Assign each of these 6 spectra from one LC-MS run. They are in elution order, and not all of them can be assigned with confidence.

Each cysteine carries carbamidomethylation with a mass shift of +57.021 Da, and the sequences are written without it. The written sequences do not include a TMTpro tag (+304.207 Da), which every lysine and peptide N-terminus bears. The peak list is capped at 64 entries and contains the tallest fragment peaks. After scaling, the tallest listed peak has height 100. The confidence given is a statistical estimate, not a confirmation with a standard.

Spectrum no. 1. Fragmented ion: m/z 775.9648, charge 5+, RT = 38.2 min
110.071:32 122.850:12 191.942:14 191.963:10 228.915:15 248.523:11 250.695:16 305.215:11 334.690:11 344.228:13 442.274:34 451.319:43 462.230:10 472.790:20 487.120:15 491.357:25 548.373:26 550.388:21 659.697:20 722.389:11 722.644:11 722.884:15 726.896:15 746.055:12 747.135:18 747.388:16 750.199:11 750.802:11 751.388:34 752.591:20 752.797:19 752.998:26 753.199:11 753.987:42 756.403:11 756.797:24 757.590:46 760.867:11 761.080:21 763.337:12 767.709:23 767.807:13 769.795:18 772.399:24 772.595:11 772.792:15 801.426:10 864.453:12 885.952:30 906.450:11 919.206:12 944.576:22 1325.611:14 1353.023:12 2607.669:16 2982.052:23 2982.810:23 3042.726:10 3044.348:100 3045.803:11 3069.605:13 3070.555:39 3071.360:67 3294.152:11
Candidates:
1. HPEEGS[Phospho]PMSDGNPEHPSGQSHGPPTPPTTPK selected as M+1 | 55%
Matched peaks: {"y1": 451.32, "y2": 548.37, "y6": 944.58, "y6^2+": 472.79, "b1": 442.27, "b3^2+": 334.69, "b6-H3PO4^2+": 462.23, "immonium H": 110.07, "cleaved tag": 305.22}

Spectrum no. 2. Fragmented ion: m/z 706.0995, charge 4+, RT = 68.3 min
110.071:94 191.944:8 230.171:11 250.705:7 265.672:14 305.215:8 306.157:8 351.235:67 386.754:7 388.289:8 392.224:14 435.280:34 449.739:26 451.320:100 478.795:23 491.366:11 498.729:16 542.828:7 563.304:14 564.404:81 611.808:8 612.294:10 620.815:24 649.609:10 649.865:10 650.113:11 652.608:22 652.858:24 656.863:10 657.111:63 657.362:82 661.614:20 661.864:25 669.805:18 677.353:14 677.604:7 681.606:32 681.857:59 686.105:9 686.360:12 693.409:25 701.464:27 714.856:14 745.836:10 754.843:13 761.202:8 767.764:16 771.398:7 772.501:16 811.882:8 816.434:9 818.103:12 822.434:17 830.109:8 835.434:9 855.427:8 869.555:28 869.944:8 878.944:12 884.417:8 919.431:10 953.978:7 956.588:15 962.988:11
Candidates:
1. S[Phospho]RPS[Phospho]SDLNN[Deamidated]STLQSPAHLK | 80%
2. S[Phospho]RPS[Phospho]SDLN[Deamidated]NSTLQSPAHLK | 5%
Matched peaks (best match): {"y1": 451.32, "y2": 564.40, "y3": 701.46, "y3^2+": 351.24, "y4": 772.50, "y4^2+": 386.75, "y5": 869.56, "y5^2+": 435.28, "y6": 956.59, "y6^2+": 478.80, "y7^2+": 542.83, "y10^2+": 693.41, "b2-H3PO4^2+": 265.67, "b6-H3PO4^2+": 498.73, "b8-H3PO4^2+": 612.29, "b9-H3PO4^2+": 669.81, "b13-H3PO4^2+": 884.42, "parent-H3PO4^4+": 681.61, "int(PAH)": 306.16, "immonium H": 110.07, "cleaved tag": 305.22, "parent-H3PO4^4+ iso1": 681.86}

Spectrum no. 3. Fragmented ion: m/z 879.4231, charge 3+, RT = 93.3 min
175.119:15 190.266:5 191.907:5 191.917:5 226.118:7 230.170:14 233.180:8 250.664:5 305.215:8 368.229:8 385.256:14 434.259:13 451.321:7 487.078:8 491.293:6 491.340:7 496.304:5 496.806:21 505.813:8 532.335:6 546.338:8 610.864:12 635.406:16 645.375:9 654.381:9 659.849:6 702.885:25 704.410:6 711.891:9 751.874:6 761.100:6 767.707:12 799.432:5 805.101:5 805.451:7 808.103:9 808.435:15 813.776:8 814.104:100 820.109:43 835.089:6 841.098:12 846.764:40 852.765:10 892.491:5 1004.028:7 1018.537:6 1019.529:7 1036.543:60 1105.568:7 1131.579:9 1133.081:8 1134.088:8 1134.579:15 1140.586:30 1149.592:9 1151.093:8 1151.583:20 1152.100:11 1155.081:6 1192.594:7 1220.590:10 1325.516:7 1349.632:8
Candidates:
1. EKGS[Phospho]VES[Phospho]N[Deamidated]GSSTATFPLR | 90%
Matched peaks: {"y1": 175.12, "y3": 385.26, "y6": 704.41, "y7": 805.45, "y8": 892.49, "y10": 1036.54, "y11": 1151.58, "b1": 434.26, "b6^2+": 659.85, "y3-NH3": 368.23, "y10-H2O": 1018.54, "y10-NH3": 1019.53, "y12-H3PO4": 1220.59, "y13-H3PO4": 1349.63, "b4-H3PO4^2+": 496.81, "b5-H3PO4^2+": 546.34, "b6-H3PO4^2+": 610.86, "b8-H3PO4^2+": 751.87, "parent-H3PO4^3+": 846.76, "cleaved tag": 305.22}

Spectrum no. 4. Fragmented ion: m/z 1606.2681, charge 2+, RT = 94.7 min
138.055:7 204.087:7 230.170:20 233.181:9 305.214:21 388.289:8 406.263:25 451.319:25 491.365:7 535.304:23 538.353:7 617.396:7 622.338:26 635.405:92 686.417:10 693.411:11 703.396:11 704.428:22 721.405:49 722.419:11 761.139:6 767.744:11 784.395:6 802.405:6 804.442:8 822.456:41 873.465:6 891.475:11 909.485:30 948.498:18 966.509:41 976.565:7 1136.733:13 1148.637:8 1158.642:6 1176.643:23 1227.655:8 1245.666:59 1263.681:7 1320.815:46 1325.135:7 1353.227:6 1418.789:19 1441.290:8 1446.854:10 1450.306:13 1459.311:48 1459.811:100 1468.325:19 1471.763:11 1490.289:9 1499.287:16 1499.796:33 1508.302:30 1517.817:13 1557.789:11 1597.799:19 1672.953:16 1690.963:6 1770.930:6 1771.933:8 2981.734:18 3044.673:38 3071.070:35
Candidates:
1. TESVTSGPLS[Phospho]PEGS[Phospho]PSKS[Phospho]PSK | 99%
Matched peaks: {"y1": 451.32, "y2": 538.35, "y3": 635.41, "y4": 802.41, "y7": 1418.79, "b1": 406.26, "b2": 535.30, "b3": 622.34, "b4": 721.41, "b5": 822.46, "b6": 909.49, "b7": 966.51, "b9": 1176.64, "y3-H2O": 617.40, "y4-H3PO4": 704.43, "y4-H2O": 784.40, "y5-H3PO4": 1136.73, "y7-H3PO4": 1320.82, "y11-H3PO4": 1770.93, "b4-H2O": 703.40, "b5-H2O": 804.44, "b6-H2O": 891.48, "b7-H2O": 948.50, "b9-H2O": 1158.64, "b10-H3PO4": 1245.67, "b12-H3PO4": 1471.76, "a4": 693.41, "cleaved tag": 305.21, "y11-H3PO4 iso1": 1771.93}

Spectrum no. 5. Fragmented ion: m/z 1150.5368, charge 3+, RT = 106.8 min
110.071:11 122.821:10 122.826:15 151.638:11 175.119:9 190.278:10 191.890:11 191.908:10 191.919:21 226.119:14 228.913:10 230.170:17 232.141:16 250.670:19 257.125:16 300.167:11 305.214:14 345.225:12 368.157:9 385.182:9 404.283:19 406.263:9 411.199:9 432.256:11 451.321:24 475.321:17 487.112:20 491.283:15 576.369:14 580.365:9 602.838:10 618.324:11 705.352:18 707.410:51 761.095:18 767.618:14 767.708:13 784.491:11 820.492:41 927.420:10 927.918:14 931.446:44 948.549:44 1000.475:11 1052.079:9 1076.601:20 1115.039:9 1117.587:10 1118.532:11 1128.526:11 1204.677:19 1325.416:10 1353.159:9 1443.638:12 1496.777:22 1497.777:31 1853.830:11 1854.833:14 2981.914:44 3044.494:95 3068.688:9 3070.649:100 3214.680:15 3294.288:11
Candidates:
1. VATMLQQQYEPQGQAEDQS[Phospho]PESGESLGR selected as M+2 | 98%
Matched peaks: {"y1": 175.12, "y2": 232.14, "y3": 345.23, "y4": 432.26, "y6": 618.32, "y7": 705.35, "y9": 931.45, "b1": 404.28, "b2": 475.32, "b3": 576.37, "b4": 707.41, "b5": 820.49, "b6": 948.55, "b7": 1076.60, "b8": 1204.68, "b10": 1496.78, "y10-H3PO4": 1000.48, "y11-H3PO4": 1128.53, "y14-H3PO4": 1443.64, "y18-H3PO4": 1853.83, "y18-H3PO4^2+": 927.42, "int(GQA)": 257.13, "int(QQQ)": 385.18, "int(PQGQ)": 411.20, "cleaved tag": 305.21, "y18-H3PO4^2+ iso1": 927.92, "b10 iso1": 1497.78, "y18-H3PO4 iso1": 1854.83}

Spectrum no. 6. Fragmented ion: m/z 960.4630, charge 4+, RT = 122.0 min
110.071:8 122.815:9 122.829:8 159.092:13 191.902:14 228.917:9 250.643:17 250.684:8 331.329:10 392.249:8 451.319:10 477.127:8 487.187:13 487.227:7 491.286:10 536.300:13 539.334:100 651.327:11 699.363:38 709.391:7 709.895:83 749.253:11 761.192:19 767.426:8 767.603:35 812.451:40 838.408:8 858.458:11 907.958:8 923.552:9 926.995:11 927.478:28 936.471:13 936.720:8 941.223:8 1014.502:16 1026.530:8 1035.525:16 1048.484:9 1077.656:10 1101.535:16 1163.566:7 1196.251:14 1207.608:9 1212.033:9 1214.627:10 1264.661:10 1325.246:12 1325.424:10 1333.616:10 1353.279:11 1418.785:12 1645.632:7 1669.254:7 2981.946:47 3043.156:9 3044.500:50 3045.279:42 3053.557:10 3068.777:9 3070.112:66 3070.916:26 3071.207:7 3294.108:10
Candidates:
1. SGSYLN[Deamidated]S[Phospho]SINSAWSEHSLDPEDIRDELK | 60%
2. SGSYLNSSINSAWSEHS[Phospho]LDPEDIRDELK selected as M+1 | 25%
Matched peaks (best match): {"y1": 451.32, "y6": 1077.66, "y6^2+": 539.33, "y9": 1418.79, "y9^2+": 709.90, "b1": 392.25, "b3": 536.30, "b4": 699.36, "b5": 812.45, "b6": 927.48, "y12-H2O^2+": 858.46, "y13-H2O^2+": 927.00, "y15-NH3^2+": 1035.53, "y18-NH3^2+": 1207.61, "immonium H": 110.07, "immonium W": 159.09}

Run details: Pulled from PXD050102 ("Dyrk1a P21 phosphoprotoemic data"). Sample: Mus musculus. Experimental condition: material: whole brain; time: postnatal day 21; extract: phosphopeptide immunoaffinity enrichment. Digestion of the proteins employed trypsin. Acquisition: HCD on Orbitrap Fusion.